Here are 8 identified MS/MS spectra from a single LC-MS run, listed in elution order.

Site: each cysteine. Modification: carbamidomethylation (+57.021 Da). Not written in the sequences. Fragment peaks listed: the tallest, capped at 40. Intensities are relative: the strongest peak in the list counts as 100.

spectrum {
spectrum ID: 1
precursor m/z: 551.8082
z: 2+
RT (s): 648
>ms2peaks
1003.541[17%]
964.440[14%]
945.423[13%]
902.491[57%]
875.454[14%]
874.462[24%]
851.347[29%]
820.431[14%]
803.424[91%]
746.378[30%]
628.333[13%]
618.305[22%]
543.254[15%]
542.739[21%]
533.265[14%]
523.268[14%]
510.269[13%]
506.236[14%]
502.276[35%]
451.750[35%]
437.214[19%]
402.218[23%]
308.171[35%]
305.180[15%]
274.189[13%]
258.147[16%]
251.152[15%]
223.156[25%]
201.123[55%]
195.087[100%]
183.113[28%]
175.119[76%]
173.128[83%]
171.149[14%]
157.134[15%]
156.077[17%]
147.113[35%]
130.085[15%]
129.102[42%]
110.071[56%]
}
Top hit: VTVGKDDIQK 99%
Molecular formula: C47H83N13O17; Species: Bos taurus
Explained peaks:
129.102  y1-H2O
130.085  y1-NH3
147.113  y1
173.128  a2
183.113  b2-H2O
201.123  b2
258.147  y2-NH3
402.218  y7++
451.750  y8++
502.276  y9++
618.305  y5
803.424  y7
902.491  y8
1003.541  y9

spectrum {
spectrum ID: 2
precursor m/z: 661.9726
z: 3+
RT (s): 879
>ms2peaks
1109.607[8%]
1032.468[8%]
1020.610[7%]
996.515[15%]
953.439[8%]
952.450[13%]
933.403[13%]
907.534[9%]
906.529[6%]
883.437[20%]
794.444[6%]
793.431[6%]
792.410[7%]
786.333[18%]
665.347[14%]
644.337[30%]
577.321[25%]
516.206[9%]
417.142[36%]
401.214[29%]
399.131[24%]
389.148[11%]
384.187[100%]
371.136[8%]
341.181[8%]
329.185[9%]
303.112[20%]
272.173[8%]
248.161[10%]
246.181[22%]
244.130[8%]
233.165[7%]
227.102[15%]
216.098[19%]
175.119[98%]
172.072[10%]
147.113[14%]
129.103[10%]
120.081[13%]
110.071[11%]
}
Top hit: NREEQEFVCSQPAHPR 90%
Molecular formula: C82H126N28O28S; Species: Bos taurus
Explained peaks:
110.071  imm(H)
120.081  imm(F)
175.119  y1
272.173  y2
384.187  int(SQPA)
577.321  y5
786.333  b6
792.410  y7
933.403  b7
952.450  y8
1032.468  b8

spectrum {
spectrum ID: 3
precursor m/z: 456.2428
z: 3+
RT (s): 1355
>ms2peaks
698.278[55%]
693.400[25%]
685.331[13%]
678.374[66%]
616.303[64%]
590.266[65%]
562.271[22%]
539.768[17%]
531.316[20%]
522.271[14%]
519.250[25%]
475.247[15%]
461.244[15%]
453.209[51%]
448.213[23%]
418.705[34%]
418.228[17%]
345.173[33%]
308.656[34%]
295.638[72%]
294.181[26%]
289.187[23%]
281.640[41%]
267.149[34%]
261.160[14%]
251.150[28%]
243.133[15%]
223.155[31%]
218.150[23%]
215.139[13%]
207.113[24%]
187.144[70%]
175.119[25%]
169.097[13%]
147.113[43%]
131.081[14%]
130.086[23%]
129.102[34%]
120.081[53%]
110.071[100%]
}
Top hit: HISDHVFLEAAK 99%
Molecular formula: C62H95N17O18; Species: Bos taurus
Explained peaks:
110.071  imm(H)
120.081  imm(F)
129.102  y1-H2O
130.086  y1-NH3
147.113  y1
215.139  int(LE-CO)
218.150  y2
223.155  a2
243.133  int(LE)
251.150  b2
261.160  int(FL)
289.187  y3
295.638  b5++
345.173  b6++
418.228  y4
418.705  b7++
453.209  b4
475.247  b8++
531.316  y5
539.768  b9++
562.271  a5
590.266  b5
678.374  y6

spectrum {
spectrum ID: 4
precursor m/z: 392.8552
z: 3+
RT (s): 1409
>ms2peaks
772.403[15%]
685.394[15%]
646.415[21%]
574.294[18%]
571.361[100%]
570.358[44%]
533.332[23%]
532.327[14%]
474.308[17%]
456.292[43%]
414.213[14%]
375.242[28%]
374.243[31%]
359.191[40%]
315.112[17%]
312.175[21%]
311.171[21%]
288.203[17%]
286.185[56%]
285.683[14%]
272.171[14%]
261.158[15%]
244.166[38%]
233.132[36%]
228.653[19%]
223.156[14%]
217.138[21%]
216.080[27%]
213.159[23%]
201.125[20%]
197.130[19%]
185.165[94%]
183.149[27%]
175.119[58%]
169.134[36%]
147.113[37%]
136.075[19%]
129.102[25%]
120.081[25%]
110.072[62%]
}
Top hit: LCMLYHPDK 90%
Molecular formula: C52H81N13O14S2; Species: Bos taurus
Explained peaks:
110.072  imm(H)
129.102  y1-H2O
136.075  imm(Y)
147.113  y1
359.191  y3
772.403  y6

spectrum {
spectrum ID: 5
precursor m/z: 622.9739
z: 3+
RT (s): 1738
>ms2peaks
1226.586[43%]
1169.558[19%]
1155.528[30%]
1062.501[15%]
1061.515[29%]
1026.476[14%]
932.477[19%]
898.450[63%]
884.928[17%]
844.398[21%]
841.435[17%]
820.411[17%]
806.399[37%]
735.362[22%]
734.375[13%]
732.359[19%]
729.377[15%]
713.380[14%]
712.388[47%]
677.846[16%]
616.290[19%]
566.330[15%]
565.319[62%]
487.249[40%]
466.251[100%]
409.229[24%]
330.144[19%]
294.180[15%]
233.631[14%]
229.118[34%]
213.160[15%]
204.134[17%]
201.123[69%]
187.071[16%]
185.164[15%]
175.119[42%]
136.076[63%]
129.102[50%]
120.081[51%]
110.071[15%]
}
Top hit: KVTYENAYGEFVGPHR 99%
Molecular formula: C85H123N23O25; Species: Bos taurus
Explained peaks:
110.071  imm(H)
120.081  imm(F)
136.076  imm(Y)
175.119  y1
187.071  int(GE)
201.123  int(VT)
233.631  y4++
409.229  y3
466.251  y4
565.319  y5
712.388  y6
735.362  b6
806.399  b7
841.435  y7
898.450  y8
1061.515  y9
1155.528  b10

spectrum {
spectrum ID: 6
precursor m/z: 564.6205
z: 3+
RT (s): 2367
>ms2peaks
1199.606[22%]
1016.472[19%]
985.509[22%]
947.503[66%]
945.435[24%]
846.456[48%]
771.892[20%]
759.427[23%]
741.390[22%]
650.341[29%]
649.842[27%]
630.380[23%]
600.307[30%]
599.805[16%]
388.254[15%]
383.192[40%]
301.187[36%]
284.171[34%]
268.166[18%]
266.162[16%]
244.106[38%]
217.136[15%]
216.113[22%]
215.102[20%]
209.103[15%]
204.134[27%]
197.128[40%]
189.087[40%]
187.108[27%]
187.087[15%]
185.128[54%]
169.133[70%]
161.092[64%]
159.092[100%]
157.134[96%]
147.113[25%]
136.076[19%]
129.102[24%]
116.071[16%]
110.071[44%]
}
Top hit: HAISAQSPFAFYAPGK 90%
Molecular formula: C80H114N20O21; Species: Bos taurus
Explained peaks:
110.071  imm(H)
129.102  y1-H2O
136.076  imm(Y)
147.113  y1
187.108  y2-NH3
204.134  y2
209.103  b2
301.187  y3

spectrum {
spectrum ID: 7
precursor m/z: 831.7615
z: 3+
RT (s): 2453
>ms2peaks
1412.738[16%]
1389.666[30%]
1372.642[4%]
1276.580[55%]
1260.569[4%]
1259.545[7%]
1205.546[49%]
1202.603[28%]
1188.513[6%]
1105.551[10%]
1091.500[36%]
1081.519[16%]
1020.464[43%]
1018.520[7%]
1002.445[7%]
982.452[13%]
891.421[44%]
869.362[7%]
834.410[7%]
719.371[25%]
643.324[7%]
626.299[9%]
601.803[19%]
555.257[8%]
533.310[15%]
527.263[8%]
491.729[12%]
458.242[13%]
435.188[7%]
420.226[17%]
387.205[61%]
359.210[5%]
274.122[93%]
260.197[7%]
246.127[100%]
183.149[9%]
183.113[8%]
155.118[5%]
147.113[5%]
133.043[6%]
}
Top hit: HLHCSSFLVPLPSGGTEEVATVR 90%
Molecular formula: C109H173N31O34S; Species: Bos taurus
Explained peaks:
133.043  imm(C(cam))
435.188  b7++
491.729  b8++
601.803  y12++
869.362  b7
982.452  b8
1018.520  y10
1081.519  b9
1105.551  y11
1202.603  y12
1412.738  y14
Another precursor seems to contribute: CLLANAEGDGELCIK, 2+, precursor 831.89. Ions: y1 147.113, y2 260.197, b2 274.122, b3 387.205, y3 420.226, b4 458.242, y4 533.310, b6 643.324, y6 719.371, y8 891.421, y9 1020.464, y10 1091.500, y11 1205.546, y12 1276.580, y13 1389.666

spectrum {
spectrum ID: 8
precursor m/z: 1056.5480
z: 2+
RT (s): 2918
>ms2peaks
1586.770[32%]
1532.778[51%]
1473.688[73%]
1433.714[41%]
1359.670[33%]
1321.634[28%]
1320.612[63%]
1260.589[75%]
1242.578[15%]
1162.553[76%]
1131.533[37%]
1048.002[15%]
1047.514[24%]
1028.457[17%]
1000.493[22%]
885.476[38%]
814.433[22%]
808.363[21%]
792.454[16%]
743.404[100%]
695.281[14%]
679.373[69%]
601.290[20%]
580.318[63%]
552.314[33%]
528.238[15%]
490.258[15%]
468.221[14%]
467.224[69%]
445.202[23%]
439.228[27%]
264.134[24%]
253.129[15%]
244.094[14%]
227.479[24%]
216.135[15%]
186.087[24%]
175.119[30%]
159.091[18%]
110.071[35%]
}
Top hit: ISEHIVIGTPGTVLDWCSK 90%
Molecular formula: C94H150N24O29S
Explained peaks:
110.071  imm(H)
159.091  imm(W)
216.135  y2-H2O
439.228  a4
467.224  b4
552.314  a5
580.318  b5
679.373  b6
695.281  y5
792.454  b7
808.363  y6
814.433  y15-H2O++
1162.553  y10
1320.612  y12
1433.714  y13
1532.778  y14
Another precursor seems to contribute: GQVGGEINVEMDAAPGVDLSR, 2+, precursor 1057.51. Ions: y1 175.119, b2 186.087, y4 490.258, b6 528.238, y7 743.404, y9 885.476, y12 1260.589, y14 1473.688, y15 1586.770

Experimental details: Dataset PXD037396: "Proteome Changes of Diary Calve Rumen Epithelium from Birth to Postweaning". Sample origin: Bos taurus. Conditions of this sample: strain: Holstein; material: rumen epithelium. Digestion was done with trypsin. The instrument in this experiment was Q Exactive HF; ions were fragmented by HCD.